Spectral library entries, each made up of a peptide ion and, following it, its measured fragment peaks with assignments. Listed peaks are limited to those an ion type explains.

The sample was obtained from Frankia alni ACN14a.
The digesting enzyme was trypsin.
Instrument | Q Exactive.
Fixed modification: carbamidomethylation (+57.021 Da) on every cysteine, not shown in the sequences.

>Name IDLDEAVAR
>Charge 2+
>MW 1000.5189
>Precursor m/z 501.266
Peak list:
(72.082 159) <imm(V)>, (86.097 999) <imm(L/I)>, (175.119 201) <y(1)>, (201.124 235) <a(2)>, (229.118 274) <b(2)>,
(246.156 54) <y(2)>, (328.198 255) <y(3)-NH3>, (345.225 48) <y(3)>, (416.262 129) <y(4)>, (545.304 238) <y(5)>,
(660.331 256) <y(6)>, (773.415 245) <y(7)>, (888.442 195) <y(8)>
END
Posterior probability: 99%

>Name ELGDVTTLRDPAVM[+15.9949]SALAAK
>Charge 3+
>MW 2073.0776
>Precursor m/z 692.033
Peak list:
(147.113 144) <y(1)>, (215.139 999) <a(2)>, (218.150 257) <y(2)>, (225.123 419) <b(2)-H2O>, (243.134 126) <b(2)>,
(289.187 229) <y(3)>, (397.172 617) <b(4)-H2O>, (402.270 108) <y(4)>, (560.342 142) <y(6)>, (643.380 125) <y(7)-CH4SO>,
(679.879 93) <y(13) 2+>, (680.375 100) <y(13) 2+ isotope>, (698.404 141) <y(14)-CH4SO 2+>, (707.375 190) <y(7)>, (730.398 237) <y(14) 2+>,
(748.925 418) <y(15)-CH4SO 2+>, (780.924 626) <y(15) 2+>, (798.460 186) <y(16)-CH4SO 2+>, (830.461 190) <y(16) 2+>, (884.484 399) <y(18)-CH4SO 2+>,
(910.540 91) <y(10)-CH4SO>, (916.484 427) <y(18) 2+>, (974.533 133) <y(10)>, (1082.548 111) <b(10)-H2O>, (1250.643 116) <b(12)-H2O>
END
Posterior probability: 99%

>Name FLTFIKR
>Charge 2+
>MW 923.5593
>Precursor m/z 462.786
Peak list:
(86.097 421) <imm(L/I)>, (120.081 999) <imm(F)>, (175.119 226) <y(1)>, (187.144 35) <int. LT-CO>, (215.140 31) <int. LT>,
(221.128 79) <int. TF-CO>, (233.165 826) <a(2)>, (242.186 20) <int. IK>, (249.123 51) <int. TF>, (261.160 196) <b(2)>,
(282.187 49) <y(4) 2+>, (286.188 34) <y(2)-NH3>, (303.213 80) <y(2)>, (323.706 67) <y(5)-H2O 2+>, (332.710 181) <y(5) 2+>,
(344.198 41) <b(3)-H2O>, (362.206 45) <b(3)>, (380.248 69) <y(6)-H2O 2+>, (389.253 90) <y(6) 2+>, (416.297 139) <y(3)>,
(453.782 72) <prec-H2O 2+>, (563.367 253) <y(4)>, (646.405 26) <y(5)-H2O>, (664.414 853) <y(5)>, (777.495 72) <y(6)>
END
Posterior probability: 99%

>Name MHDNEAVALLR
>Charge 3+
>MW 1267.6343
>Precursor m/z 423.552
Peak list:
(102.056 130) <imm(E)>, (110.072 104) <imm(H)>, (143.118 106) <int. AV-CO>, (157.134 100) <int. AL-CO>, (158.093 80) <y(1)-NH3>,
(171.113 66) <int. AV>, (175.119 490) <y(1)>, (185.128 83) <int. AL>, (269.107 174) <b(2)>, (271.177 146) <y(2)-NH3>,
(288.203 243) <y(2)>, (314.112 56) <b(5) 2+>, (384.133 75) <b(3)>, (401.287 317) <y(3)>, (472.325 999) <y(4)>,
(498.176 123) <b(4)>, (571.393 452) <y(5)>, (627.219 352) <b(5)>, (642.430 58) <y(6)>, (681.231 58) <b(6)-NH3>,
(698.255 247) <b(6)>
END
Posterior probability: 99%

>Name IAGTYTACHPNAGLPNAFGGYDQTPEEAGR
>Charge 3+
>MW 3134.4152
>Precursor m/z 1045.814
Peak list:
(232.141 98) <y(2)>, (242.149 58) <b(3)>, (283.140 421) <int. PNA>, (303.178 158) <y(3)>, (430.208 75) <int. PNAF>,
(432.221 128) <y(4)>, (648.794 60) <b(13)-H2O 2+>, (658.316 858) <y(6)>, (759.364 230) <y(7)>, (846.378 86) <y(16)-NH3 2+>,
(854.884 321) <y(16) 2+>, (869.406 56) <y(8)-H2O>, (870.401 109) <y(8)-NH3>, (887.421 360) <y(8)>, (947.436 52) <a(9)>,
(975.438 208) <b(9)>, (1002.448 419) <y(9)>, (1165.513 190) <y(10)>, (1186.523 60) <b(11)>, (1222.535 296) <y(11)>,
(1257.572 79) <b(12)>, (1279.556 999) <y(12)>, (1314.591 270) <b(13)>, (1399.680 177) <a(14)>, (1410.661 52) <b(14)-NH3>,
(1426.624 401) <y(13)>, (1427.663 969) <b(14)>, (1476.156 57) <y(28) 2+>, (1497.668 157) <y(14)>, (1611.693 74) <y(15)>,
(1638.766 56) <b(16)>, (1708.761 307) <y(16)>
END
Posterior probability: 99%